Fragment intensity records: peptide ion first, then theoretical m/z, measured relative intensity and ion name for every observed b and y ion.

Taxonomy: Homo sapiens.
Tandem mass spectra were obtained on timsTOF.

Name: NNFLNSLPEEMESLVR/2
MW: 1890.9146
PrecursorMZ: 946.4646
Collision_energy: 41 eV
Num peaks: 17
376.162 999 b3
387.271 377 y3
474.303 356 y4
489.246 226 b4
603.289 201 b5
603.346 261 y5
690.321 407 b6
734.387 356 y6
803.405 171 b7
863.429 161 y7
992.472 462 y8
1089.525 502 y9
1158.543 241 b10
1202.609 266 y10
1289.641 381 y11
1403.683 642 y12
1516.768 311 y13

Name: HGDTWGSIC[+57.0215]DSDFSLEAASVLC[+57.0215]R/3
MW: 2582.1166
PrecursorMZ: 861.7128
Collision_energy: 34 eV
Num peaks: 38
335.150 359 y2
411.162 257 b4
448.234 590 y3
453.229 379 y8++
509.771 511 y9++
547.302 389 y4
597.242 185 b5
626.821 320 y11++
634.334 999 y5
654.263 330 b6
666.251 313 b12++
705.371 883 y6
727.851 669 y13++
739.786 343 b13++
741.295 422 b7
776.408 890 y7
783.302 260 b14++
785.364 280 y14++
854.379 214 b8
865.380 175 y15++
904.365 307 b16++
905.451 682 y8
939.884 221 b17++
975.402 379 b18++
1014.410 158 b9
1018.535 260 y9
1018.918 343 b19++
1086.988 323 y19++
1105.567 168 y10
1124.994 323 b21++
1129.437 96 b10
1137.512 168 y20++
1216.469 152 b11
1331.496 274 b12
1367.662 214 y12
1478.564 260 b13
1569.721 284 y14
1678.680 152 b15

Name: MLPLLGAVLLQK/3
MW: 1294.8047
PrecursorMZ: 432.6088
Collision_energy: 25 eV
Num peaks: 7
364.737 542 y7++
455.269 999 b4
477.821 751 y9++
671.445 490 y6
728.466 509 y7
841.551 438 y8
954.635 431 y9

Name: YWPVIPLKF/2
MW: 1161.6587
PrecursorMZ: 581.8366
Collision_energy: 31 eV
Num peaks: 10
294.181 662 y2
350.150 291 b2
407.265 999 y3
447.203 742 b3
504.318 799 y4
546.271 211 b4
617.402 462 y5
716.471 320 y6
756.408 508 b6
813.523 822 y7

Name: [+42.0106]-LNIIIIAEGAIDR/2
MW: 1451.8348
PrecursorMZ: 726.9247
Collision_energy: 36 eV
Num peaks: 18
270.145 999 b2
383.229 400 b3
403.230 303 y3
474.267 247 y4
496.313 392 b4
531.289 404 y5
609.397 490 b5
660.331 311 y6
722.481 538 b6
731.368 526 y7
793.518 344 b7
844.452 251 y8
922.561 218 b8
957.536 324 y9
1050.619 514 b10
1070.620 255 y10
1183.704 93 y11
1297.747 251 y12

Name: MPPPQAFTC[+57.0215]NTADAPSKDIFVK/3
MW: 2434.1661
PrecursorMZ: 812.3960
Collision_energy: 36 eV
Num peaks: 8
326.153 485 b3
551.265 326 b5
769.370 999 b7
933.540 143 y8
965.427 575 b18++
1021.969 294 b19++
1055.517 477 y19++
1104.044 265 y20++

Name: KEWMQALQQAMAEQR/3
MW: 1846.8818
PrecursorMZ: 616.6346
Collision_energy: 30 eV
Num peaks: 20
303.178 163 y2
317.652 207 y5++
387.684 566 b6++
432.220 189 y3
503.257 370 y4
508.255 351 b8++
572.284 681 b9++
575.265 248 b4
607.803 566 b10++
634.298 999 y5
637.320 289 y11++
703.323 200 b5
705.335 333 y6
774.360 141 b6
833.393 204 y7
887.444 170 b7
961.452 300 y8
1015.503 311 b8
1074.536 137 y9
1145.573 377 y10

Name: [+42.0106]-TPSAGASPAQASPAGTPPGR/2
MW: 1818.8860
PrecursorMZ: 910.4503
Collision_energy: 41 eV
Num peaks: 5
456.209 446 b5
584.315 999 y6
910.427 743 b10
910.474 776 y10
1165.548 611 b13

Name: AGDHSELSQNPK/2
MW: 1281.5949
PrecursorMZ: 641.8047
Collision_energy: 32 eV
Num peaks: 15
244.166 812 y2
358.208 445 y3
381.152 585 b4
468.184 523 b5
486.267 999 y4
573.299 843 y5
597.226 913 b6
686.383 859 y6
710.310 554 b7
797.342 211 b8
815.426 437 y7
902.458 944 y8
925.401 468 b9
1039.444 289 b10
1039.517 500 y9

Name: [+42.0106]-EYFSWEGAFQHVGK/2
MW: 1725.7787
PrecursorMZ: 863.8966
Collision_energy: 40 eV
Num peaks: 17
335.124 336 b2
440.262 452 y4
482.192 999 b3
568.320 443 y5
569.224 376 b4
715.389 574 y6
786.426 336 y7
843.447 811 y8
884.346 385 b6
941.368 282 b7
972.490 551 y9
1012.405 426 b8
1158.569 381 y10
1245.601 327 y11
1392.670 184 y12
1424.591 296 b11
1523.659 242 b12

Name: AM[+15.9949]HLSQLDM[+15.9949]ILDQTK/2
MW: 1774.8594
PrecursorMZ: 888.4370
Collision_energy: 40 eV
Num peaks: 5
491.246 591 y4
717.414 487 y6
864.450 999 y7
912.424 817 b8
979.477 452 y8

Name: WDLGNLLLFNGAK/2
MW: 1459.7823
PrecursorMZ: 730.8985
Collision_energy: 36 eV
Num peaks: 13
302.114 456 b2
389.214 647 y4
415.198 887 b3
536.283 767 y5
586.262 671 b5
649.367 551 y6
699.346 471 b6
762.451 999 y7
812.430 671 b7
875.535 368 y8
1046.599 456 y10
1159.683 248 y11
1274.710 240 y12

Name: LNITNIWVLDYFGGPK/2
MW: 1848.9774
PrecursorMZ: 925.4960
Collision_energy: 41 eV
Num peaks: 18
228.134 447 b2
244.166 491 y2
358.208 558 y4
442.266 453 b4
505.277 596 y5
556.309 939 b5
668.340 497 y6
669.393 447 b6
783.367 486 y7
855.472 199 b7
896.451 447 y8
954.541 392 b8
995.520 999 y9
1067.625 536 b9
1181.599 601 y10
1182.652 260 b10
1294.683 359 y11
1408.726 232 y12

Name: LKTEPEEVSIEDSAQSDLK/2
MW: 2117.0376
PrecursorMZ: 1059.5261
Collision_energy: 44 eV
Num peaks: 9
472.277 534 b4
661.352 232 y6
748.384 999 y7
926.483 421 b8
992.453 283 y9
1013.515 578 b9
1126.599 195 b10
1192.569 302 y11
1291.638 402 y12